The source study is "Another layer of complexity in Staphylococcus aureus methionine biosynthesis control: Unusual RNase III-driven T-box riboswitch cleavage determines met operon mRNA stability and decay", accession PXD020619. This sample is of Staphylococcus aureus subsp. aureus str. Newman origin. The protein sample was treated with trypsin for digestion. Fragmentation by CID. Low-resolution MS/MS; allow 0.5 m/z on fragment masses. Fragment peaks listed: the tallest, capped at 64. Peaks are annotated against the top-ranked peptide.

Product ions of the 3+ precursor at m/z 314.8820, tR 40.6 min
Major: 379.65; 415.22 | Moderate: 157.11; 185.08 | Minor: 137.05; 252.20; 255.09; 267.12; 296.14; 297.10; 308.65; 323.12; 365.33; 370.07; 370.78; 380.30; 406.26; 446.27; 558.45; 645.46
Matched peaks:
| m/z | ion |
|---|---|
| 252.20 | y2 |
| 365.33 | y3 |
| 558.45 | y5 |
| 645.46 | y6 |
| 323.12 | y6²⁺ |
| 379.65 | y7²⁺ |
| 415.22 | y8²⁺ |
| 185.08 | b2 |
| 370.78 | y7-H2O²⁺ |
| 157.11 | a2 |
What it could be: {"LAISGK(+8.01)LPK(+8.01)": "very strong, 99%"}
Modifications: a heavy SILAC label on K6 and a heavy SILAC label on K9
Precursor mass error: -0.3 ppm
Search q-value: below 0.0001
Organism: Staphylococcus aureus
Precursor neutral mass: 941.624 Da
Order not fixed by the main ion series: G5-K6, P8-K9